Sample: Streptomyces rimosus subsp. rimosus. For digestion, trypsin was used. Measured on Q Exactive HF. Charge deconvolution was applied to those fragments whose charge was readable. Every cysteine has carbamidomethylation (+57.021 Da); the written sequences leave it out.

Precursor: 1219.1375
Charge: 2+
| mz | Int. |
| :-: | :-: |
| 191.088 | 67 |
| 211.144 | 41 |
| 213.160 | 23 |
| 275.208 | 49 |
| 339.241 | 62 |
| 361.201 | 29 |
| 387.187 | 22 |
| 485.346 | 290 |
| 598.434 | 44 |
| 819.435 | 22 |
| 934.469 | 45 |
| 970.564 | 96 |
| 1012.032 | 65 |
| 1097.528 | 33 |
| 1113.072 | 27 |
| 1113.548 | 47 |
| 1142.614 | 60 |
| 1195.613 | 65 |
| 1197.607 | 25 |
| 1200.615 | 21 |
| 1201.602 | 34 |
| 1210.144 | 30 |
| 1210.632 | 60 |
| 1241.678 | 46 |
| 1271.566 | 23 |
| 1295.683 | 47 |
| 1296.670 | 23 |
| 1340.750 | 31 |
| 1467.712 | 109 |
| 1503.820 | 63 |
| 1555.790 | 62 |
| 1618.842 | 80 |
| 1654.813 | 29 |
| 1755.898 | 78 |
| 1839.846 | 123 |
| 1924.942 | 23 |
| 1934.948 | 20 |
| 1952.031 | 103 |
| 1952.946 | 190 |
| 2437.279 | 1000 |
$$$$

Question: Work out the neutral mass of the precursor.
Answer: M = (m/z − 1.00728) × 2 = 2436.260 Da.

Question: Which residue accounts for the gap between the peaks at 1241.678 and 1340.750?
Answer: Delta = 99.072; match: valine (V) (residue mass 99.068).

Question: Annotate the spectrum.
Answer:
275.208 → y2
485.346 → y4
598.434 → y5
970.564 → y9
1142.614 → y11
1241.678 → y12
1340.750 → y13
1503.820 → y14
1618.842 → y15
1755.898 → y16
1952.031 → y18
1012.032 → y19^2+
1113.072 → y21^2+
213.160 → b2
819.435 → b8
934.469 → b9
1097.528 → b10
1295.683 → b12
1467.712 → b14
1839.846 → b18
1952.946 → b19
1934.948 → b19-H2O
1924.942 → a19
1210.144 → precursor-H2O^2+
1210.632 → precursor-NH3^2+
2437.279 → precursor
211.144 → int(IP)
339.241 → int(PLK)

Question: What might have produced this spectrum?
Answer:
1) IVSDAPVHDYVVGDGEGEIPLKK, 99%

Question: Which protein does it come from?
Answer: DUF4191 domain-containing protein (SRIMR7_30015, A0ABY3Z7V4), residues 159 to 181.

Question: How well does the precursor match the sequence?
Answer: Theoretical m/z 1219.1341; mass error +2.8 ppm.

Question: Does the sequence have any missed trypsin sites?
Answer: Number missed: 1, directly after K22.